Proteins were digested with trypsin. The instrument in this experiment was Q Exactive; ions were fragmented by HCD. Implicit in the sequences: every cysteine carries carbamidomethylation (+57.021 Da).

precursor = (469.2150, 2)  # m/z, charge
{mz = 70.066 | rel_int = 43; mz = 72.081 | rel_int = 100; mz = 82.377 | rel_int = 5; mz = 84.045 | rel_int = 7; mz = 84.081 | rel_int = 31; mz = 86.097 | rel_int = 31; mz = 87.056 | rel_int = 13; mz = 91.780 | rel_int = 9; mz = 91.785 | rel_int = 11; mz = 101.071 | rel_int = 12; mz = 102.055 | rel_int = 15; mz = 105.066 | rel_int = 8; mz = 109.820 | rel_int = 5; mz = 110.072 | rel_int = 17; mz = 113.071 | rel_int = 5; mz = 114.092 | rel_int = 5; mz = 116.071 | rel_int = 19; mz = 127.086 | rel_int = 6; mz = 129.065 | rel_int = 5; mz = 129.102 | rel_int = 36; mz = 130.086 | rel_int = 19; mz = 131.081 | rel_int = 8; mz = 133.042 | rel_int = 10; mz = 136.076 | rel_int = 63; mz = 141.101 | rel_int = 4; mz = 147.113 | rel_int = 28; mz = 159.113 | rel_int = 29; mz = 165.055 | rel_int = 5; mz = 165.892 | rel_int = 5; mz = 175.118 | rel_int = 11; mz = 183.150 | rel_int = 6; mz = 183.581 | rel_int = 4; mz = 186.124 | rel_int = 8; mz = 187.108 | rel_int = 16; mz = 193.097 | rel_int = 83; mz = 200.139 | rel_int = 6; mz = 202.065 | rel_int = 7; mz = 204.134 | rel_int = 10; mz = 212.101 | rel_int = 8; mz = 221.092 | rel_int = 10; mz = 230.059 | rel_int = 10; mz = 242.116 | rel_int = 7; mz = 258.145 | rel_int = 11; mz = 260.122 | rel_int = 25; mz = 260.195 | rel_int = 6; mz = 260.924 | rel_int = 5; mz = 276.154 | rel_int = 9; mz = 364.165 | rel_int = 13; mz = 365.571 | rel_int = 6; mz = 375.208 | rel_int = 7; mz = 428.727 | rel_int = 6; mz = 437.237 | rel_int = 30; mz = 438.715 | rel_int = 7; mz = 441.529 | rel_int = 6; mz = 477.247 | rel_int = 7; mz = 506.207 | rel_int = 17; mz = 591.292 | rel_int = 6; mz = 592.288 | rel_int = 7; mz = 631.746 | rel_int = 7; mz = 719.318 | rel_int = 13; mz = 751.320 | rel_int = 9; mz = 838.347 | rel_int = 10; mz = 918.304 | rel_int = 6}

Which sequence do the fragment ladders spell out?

The uncharged mass of the precursor at m/z 469.2150 (2+) is 936.415 Da.

y series read C-terminus first; origin at water plus a proton (19.018):
y1 147.113: +128.095 = K
y2 204.134: +57.021 = G
y3 364.165: +160.031 = C(+57.02)
y4 477.247: +113.082 = L/I
y5 591.292: +114.045 = N
y6 751.320: +160.028 = C(+57.02)
y7 838.347: +87.027 = S
Subtracting the last y ion from MH+: 99.08 = V

Result: VSCNICGK, 936.416 Da (calculated). Caveat: nothing in these steps tells L from I.

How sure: secure, 99%
Annotated peaks: immonium V at 72.081, immonium K-NH3 at 84.081, immonium L/I at 86.097, immonium N at 87.056, y(1)-H2O at 129.102, y(1)-NH3 at 130.086, immonium C(cam) at 133.042, y(1) at 147.113, a(2) at 159.113, y(2)-H2O at 186.124, b(2) at 187.108, y(2) at 204.134, y(3) at 364.165, y(4) at 477.247, y(5) at 591.292, y(6) at 751.320, y(7) at 838.347